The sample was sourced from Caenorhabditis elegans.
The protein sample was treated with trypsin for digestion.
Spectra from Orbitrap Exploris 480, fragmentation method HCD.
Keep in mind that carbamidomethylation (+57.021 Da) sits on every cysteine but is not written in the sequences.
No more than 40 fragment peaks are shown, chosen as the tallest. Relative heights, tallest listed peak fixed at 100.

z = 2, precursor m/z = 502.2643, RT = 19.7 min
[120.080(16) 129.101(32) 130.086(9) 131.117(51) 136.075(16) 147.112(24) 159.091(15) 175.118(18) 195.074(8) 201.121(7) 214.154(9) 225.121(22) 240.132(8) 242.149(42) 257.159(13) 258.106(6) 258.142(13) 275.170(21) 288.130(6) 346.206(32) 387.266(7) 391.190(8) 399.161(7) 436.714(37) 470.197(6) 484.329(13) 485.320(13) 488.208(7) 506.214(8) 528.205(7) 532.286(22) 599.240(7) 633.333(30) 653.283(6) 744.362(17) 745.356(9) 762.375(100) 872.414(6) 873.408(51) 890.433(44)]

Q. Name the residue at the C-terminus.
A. K = lysine.

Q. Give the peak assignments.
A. 147.112: y(1)+ +K | 275.170: y(2)+ +Q | 346.206: y(3)+ +A | 532.286: y(4)+ +W | 633.333: y(5)+ +T | 762.375: y(6)+ +E | 890.433: y(7)+ +Q | 242.149: b(2)+ +IQ | 129.101: y(1)-H2O+ | 130.086: y(1)-NH3+ | 257.159: y(2)-H2O+ | 258.142: y(2)-NH3+ | 744.362: y(6)-H2O+ | 745.356: y(6)-NH3+ | 872.414: y(7)-H2O+ | 873.408: y(7)-NH3+ | 436.714: y(7)-H2O++ | 225.121: b(2)-NH3+ | 214.154: a(2)+ | 258.106: internal QE | 488.208: internal ETWA | 159.091: immonium W

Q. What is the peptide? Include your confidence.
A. IQETWAQK, secure, 99%

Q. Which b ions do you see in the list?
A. b2.